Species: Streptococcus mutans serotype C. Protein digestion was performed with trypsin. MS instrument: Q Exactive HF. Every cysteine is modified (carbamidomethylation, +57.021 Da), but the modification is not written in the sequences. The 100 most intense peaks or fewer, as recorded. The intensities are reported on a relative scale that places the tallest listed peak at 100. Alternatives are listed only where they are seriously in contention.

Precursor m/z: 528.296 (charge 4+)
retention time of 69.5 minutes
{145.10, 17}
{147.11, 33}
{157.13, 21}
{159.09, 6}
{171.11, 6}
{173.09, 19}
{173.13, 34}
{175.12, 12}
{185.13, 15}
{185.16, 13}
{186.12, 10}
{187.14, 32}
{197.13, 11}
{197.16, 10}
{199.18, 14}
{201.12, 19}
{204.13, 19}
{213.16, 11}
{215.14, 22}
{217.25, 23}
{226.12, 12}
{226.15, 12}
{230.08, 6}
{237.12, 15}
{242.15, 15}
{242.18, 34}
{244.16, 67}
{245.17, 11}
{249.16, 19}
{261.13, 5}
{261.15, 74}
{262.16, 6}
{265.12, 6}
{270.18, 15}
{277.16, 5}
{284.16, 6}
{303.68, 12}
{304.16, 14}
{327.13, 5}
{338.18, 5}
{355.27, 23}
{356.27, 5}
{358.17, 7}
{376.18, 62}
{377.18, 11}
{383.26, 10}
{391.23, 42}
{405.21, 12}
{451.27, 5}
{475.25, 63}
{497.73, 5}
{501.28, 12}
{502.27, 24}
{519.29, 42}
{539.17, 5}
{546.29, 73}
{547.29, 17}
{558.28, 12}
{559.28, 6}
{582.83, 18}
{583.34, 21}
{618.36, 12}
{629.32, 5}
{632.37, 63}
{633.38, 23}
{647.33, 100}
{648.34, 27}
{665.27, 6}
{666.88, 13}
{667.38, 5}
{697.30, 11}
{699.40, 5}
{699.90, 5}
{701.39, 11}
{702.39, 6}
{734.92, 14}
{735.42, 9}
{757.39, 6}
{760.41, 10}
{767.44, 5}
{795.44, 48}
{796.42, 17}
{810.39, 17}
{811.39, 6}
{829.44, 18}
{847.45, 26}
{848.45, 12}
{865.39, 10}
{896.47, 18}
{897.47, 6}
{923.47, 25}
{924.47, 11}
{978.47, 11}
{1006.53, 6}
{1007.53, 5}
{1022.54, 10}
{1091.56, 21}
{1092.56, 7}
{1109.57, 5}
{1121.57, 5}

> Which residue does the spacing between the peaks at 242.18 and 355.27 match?
The match is leucine or isoleucine (L/I): gap 113.09, residue mass 113.08.

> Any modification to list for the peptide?
Negative.

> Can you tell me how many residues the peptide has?
It contains 21 residues.

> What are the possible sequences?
{"LKLITVHMGNGVSLTAVDGGK": "high"}

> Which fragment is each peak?
145.10 -> internal TA-28, 147.11 -> y1, 171.11 -> internal AV, 173.09 -> internal TA, 173.13 -> internal TV-28, 186.12 -> y2-18, 187.14 -> internal IT-28, 197.13 -> internal IT-18, 201.12 -> internal TV, 204.13 -> y2, 215.14 -> internal IT, 230.08 -> internal DGG, 242.18 -> b2, 261.15 -> y3, 262.16 -> y3 isotope, 338.18 -> internal TVH, 355.27 -> b3, 356.27 -> b3 isotope, 358.17 -> y4-18, 376.18 -> y4, 377.18 -> y4 isotope, 451.27 -> internal ITVH, 475.25 -> y5, 502.27 -> y11^2, 546.29 -> y6, 547.29 -> y6 isotope, 582.83 -> b11^2, 629.32 -> y7-18, 647.33 -> y7, 648.34 -> y7 isotope, 666.88 -> b13-18^2, 667.38 -> b13-18^2 isotope, 760.41 -> y8, 829.44 -> y9-18, 847.45 -> y9, 848.45 -> y9 isotope